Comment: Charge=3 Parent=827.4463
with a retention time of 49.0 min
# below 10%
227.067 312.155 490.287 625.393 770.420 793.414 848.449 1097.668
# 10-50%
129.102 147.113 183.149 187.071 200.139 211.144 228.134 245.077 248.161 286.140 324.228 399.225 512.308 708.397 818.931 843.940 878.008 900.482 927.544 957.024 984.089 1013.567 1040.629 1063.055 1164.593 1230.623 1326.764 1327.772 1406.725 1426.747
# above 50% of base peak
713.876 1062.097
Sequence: EDIPLLITYFADKISKEQGTAK
ID confidence: very likely
Other contenders: none
Elemental formula: C113H182N26O36; Calculated mass: 2479.3210 Da; Mass error: -1.6 ppm; Bond coverage: 9 of 21; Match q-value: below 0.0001; Observed mass: 2479.317 Da; Order not fixed by the main ion series: E1-D2, Y9-I14, S15-A21
Matched peaks: 147.113 (y1) | 848.449 (y8) | 793.414 (y14 2+) | 843.940 (y15 2+) | 900.482 (y16 2+) | 957.024 (y17 2+) | 1013.567 (y18 2+) | 1062.097 (y19 2+) | 708.397 (y19 3+) | 245.077 (b2) | 129.102 (y1-H2O) | 200.139 (y2-H2O) | 227.067 (b2-H2O) | 324.228 (IPL internal)

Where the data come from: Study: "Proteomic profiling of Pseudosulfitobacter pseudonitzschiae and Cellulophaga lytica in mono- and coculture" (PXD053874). The study's record names Cellulophaga lytica and Pseudosulfitobacter pseudonitzschiae. Sample conditions: material: cells from agar colonies; medium: RMAR agar (1.2% agar). Proteins were cut into peptides with trypsin. The mass spectrometer used was Orbitrap Exploris 480, with HCD as the fragmentation method.